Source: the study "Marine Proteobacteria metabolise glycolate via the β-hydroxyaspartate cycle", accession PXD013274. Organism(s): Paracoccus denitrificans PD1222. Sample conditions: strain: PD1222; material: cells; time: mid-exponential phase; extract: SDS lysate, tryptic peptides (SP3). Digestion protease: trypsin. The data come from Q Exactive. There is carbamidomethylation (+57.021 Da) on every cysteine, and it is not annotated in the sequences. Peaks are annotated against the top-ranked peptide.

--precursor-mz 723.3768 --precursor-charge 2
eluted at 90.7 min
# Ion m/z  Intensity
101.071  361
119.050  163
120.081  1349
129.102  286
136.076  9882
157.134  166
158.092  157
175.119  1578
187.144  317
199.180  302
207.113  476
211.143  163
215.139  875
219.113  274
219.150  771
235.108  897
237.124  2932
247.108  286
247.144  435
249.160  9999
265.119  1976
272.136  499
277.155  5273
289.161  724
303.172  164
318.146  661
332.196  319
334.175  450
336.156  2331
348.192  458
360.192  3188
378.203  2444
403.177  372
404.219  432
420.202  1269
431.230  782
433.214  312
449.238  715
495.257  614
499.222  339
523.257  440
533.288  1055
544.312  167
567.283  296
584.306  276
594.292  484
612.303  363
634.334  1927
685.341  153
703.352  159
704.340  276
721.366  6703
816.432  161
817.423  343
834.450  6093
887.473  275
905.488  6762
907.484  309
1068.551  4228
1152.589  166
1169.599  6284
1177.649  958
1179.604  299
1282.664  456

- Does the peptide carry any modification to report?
  No modifications to list.

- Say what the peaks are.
  175.119 y1, 289.161 y2, 420.202 y3, 533.288 y4, 634.334 y5, 721.366 y6, 834.450 y7, 905.488 y8, 1068.551 y9, 1169.599 y10, 277.155 b2, 378.203 b3, 612.303 b5, 158.092 y1-NH3, 272.136 y2-NH3, 403.177 y3-NH3, 703.352 y6-H2O, 704.340 y6-NH3, 817.423 y7-NH3, 887.473 y8-H2O, 360.192 b3-H2O, 523.257 b4-H2O, 594.292 b5-H2O, 249.160 a2, 584.306 a5, 187.144 int(LT-CO), 207.113 int(YA-CO), 215.139 int(LT), 235.108 int(YA), 237.124 int(TY-CO), 247.108 int(TY-H2O), 265.119 int(TY), 318.146 int(TYA-H2O), 336.156 int(TYA), 348.192 int(YAL), 433.214 int(STIM), 449.238 int(LTYA), 136.076 imm. Y

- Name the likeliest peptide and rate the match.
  {"YLTYALSTIMNR": "99%"}

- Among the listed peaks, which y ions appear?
  y1, y2, y3, y4, y5, y6, y7, y8, y9 and y10.